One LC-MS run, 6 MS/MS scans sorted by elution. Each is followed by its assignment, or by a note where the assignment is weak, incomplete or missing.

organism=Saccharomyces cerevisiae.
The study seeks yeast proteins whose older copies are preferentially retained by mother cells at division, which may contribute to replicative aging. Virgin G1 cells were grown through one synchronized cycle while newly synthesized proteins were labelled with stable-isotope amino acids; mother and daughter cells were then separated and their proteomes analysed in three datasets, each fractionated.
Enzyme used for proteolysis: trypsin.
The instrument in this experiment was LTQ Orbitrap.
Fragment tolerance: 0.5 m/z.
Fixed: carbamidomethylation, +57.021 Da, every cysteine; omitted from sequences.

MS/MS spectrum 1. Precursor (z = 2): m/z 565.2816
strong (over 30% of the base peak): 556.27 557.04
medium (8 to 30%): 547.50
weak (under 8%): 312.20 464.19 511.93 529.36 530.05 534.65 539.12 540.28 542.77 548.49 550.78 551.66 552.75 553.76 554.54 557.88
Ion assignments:
556.27 prec-H2O^2
Best match: QYEHFIHR
Assignment confidence: 80%
Alternatives: none of these 20%
Observed mass: 1128.549 Da

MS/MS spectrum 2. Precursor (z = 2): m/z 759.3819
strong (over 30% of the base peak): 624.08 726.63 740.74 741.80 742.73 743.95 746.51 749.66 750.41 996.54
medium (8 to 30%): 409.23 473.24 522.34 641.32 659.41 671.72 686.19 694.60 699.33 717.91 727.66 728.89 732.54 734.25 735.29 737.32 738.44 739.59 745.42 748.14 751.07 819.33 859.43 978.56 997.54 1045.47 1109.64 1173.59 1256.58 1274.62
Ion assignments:
409.23 b4
473.24 y5
522.34 b5
624.08 y11^2
641.32 b6-H2O
659.41 b6
699.33 y7
750.41 prec-H2O^2
819.33 b7
859.43 y8
978.56 y9-H2O
996.54 y9
997.54 y9 13C
1045.47 b9
1109.64 y10
1173.59 b11
1256.58 b12-H2O
1274.62 b12
Best match: ASIHLHCPEGATPK
Assignment confidence: 99%
Alternatives: none found
Modifications: only the fixed ones
Monoisotopic mass: 1516.7456 Da
Mass error: +2.4 ppm
Explained intensity: 45%
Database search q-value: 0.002
Species: Saccharomyces cerevisiae
Observed mass: 1516.749 Da
Order not fixed by the main ion series: A1-I3, P8-E9, G10-A11, P13-K14

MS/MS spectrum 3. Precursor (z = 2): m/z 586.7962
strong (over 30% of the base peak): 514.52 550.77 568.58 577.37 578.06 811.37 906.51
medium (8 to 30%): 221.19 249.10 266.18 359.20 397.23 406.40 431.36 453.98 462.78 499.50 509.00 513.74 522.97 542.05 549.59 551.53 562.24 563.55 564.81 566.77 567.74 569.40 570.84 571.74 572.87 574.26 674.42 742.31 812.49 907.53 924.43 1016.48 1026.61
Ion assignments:
221.19 a2
249.10 b2
266.18 y2-H2O
406.40 y6^2
431.36 y3
462.78 y7^2
578.06 prec-H2O^2
674.42 y5
742.31 b6
811.37 y6
812.49 y6 13C
924.43 y7
1026.61 b8
Best match: TFIHQDFHK
Assignment confidence: 98%
Alternatives: none found
Modifications: none
Monoisotopic mass: 1171.5774 Da
Mass error: +0.3 ppm
Explained intensity: 34%
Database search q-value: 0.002
Species: Saccharomyces cerevisiae
Observed mass: 1171.578 Da
Order not fixed by the main ion series: T1-F2, Q5-D6, F7-H8

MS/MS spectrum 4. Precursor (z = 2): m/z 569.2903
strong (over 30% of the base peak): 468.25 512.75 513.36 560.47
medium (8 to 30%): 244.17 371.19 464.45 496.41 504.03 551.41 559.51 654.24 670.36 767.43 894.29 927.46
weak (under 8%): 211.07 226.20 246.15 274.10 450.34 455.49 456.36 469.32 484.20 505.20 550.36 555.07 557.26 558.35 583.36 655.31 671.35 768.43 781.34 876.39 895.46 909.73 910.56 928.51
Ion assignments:
211.07 b2
226.20 y2-H2O
244.17 y2
371.19 b3
450.34 y4-H2O
464.45 y8^2
468.25 y4
469.32 y4 13C
484.20 b4
496.41 b9^2
504.03 y9-H2O^2
512.75 y9^2
560.47 prec-H2O^2
583.36 y5
654.24 y6
655.31 y6 13C
670.36 b6
671.35 b6 13C
767.43 y7
768.43 y7 13C
876.39 b8-H2O
894.29 b8
895.46 b8 13C
927.46 y8
928.51 y8 13C
Best match: IPCLADSHPK
Assignment confidence: 99%
Alternatives: none found
Modifications: only the fixed ones
Monoisotopic mass: 1136.5648 Da
Mass error: +1.1 ppm
Explained intensity: 81%
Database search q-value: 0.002
Species: Saccharomyces cerevisiae
Observed mass: 1136.566 Da
Order not fixed by the main ion series: S7-H8

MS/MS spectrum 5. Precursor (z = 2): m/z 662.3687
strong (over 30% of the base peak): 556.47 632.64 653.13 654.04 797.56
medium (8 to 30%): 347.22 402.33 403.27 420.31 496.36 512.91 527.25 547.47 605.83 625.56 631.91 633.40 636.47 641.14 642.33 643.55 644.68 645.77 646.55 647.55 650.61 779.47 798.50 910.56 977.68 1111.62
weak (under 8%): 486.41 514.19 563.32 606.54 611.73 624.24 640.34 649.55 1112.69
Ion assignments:
347.22 y3
512.91 y9^2
527.25 b5
556.47 y10^2
563.32 y5
605.83 y11^2
636.47 a6
642.33 y6-H2O
646.55 b6-H2O
653.13 prec-H2O^2
779.47 y7-H2O
797.56 y7
798.50 y7 13C
910.56 y8
977.68 b9
1111.62 y10
1112.69 y10 13C
Best match: LVSNLHPSESLK
Assignment confidence: 99%
Alternatives: none found
Modifications: none
Monoisotopic mass: 1322.7194 Da
Mass error: +2.6 ppm
Explained intensity: 54%
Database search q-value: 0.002
Species: Saccharomyces cerevisiae
Observed mass: 1322.723 Da
Order not fixed by the main ion series: H6-P7, S8-E9, S10-K12

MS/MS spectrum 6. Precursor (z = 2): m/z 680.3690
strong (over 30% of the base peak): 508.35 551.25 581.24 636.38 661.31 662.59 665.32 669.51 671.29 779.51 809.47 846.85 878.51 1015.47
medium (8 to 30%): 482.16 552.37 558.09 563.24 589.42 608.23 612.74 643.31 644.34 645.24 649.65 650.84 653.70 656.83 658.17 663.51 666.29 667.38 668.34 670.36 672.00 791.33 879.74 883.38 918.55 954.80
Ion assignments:
482.16 b5
508.35 y9^2
551.25 y5
552.37 y5 13C
563.24 b6-H2O
581.24 b6
666.29 y6
671.29 prec-H2O^2
779.51 y7
791.33 b8-H2O
809.47 b8
878.51 y8
1015.47 y9
Best match: GSTVHVIDFGLSK
Assignment confidence: 99%
Alternatives: none found
Modifications: none
Monoisotopic mass: 1358.7194 Da
Mass error: +3.0 ppm
Explained intensity: 43%
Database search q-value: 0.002
Species: Saccharomyces cerevisiae
Observed mass: 1358.723 Da
Order not fixed by the main ion series: G1-V4, F9-K13